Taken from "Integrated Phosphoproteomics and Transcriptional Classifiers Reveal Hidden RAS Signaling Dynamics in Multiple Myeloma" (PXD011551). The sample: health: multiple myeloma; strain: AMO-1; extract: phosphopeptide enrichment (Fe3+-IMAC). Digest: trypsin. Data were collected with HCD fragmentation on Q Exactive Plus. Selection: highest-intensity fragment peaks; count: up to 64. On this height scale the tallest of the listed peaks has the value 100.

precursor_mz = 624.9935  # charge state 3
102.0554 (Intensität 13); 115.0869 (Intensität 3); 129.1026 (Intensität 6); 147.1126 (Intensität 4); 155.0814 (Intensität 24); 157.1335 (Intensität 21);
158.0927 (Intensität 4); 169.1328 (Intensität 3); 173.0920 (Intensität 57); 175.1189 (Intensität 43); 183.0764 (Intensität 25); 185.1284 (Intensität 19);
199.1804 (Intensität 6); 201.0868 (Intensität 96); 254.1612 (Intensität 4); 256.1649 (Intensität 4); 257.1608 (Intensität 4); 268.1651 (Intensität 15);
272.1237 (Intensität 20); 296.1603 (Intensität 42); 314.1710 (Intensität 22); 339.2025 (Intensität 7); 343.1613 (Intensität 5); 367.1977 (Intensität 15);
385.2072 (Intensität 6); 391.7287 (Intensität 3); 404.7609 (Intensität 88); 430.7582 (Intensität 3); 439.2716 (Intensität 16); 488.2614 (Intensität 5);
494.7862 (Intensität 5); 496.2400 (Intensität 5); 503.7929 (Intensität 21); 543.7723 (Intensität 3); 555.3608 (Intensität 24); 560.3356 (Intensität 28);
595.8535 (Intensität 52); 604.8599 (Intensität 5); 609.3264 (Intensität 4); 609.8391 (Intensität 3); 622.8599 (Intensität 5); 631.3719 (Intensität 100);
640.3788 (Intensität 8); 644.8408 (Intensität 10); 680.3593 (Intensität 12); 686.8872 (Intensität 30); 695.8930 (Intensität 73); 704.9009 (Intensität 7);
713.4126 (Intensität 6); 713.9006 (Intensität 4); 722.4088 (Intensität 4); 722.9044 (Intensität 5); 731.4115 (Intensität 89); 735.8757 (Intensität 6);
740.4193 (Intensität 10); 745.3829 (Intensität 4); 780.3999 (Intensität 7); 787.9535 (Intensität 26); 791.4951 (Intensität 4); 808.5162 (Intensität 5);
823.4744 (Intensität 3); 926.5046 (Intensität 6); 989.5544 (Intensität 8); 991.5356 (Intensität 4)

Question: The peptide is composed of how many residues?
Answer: Residue count: 17.

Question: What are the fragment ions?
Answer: 175.1189 y1 +R, 555.3608 y5, 808.5162 y7 +PR, 404.7609 y7^2+, 488.2614 y8^2+ +S(+79.97), 609.3264 y10^2+ +LE, 644.8408 y11^2+ +A, 680.3593 y12^2+ +A, 780.3999 y14^2+ +AE, 201.0868 b2 +EA, 314.1710 b3 +L, 385.2072 b4 +A, 158.0927 y1-NH3, 257.1608 y2-NH3, 791.4951 y7-NH3, 439.2716 y8-H3PO4^2+, 503.7929 y9-H3PO4^2+, 543.7723 y9-H2O^2+, 560.3356 y10-H3PO4^2+, 595.8535 y11-H3PO4^2+, 631.3719 y12-H3PO4^2+, 695.8930 y13-H3PO4^2+, 735.8757 y13-H2O^2+, 731.4115 y14-H3PO4^2+, 787.9535 y15-H3PO4^2+, 823.4744 y16-H3PO4^2+, 183.0764 b2-H2O, 296.1603 b3-H2O, 367.1977 b4-H2O, 496.2400 b5-H2O, 102.0554 a1, 173.0920 a2, 157.1335 int. AL-CO, 185.1284 int. AL, 254.1612 int. PR, 256.1649 int. ALA, 272.1237 int. AEA, 343.1613 int. AEAA

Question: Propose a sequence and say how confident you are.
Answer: EALAEAALES(+79.97)PRPALVR
Conf.: 99%

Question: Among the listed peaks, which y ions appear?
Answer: y1, y5, y7, y8, y10, y11, y12 and y14.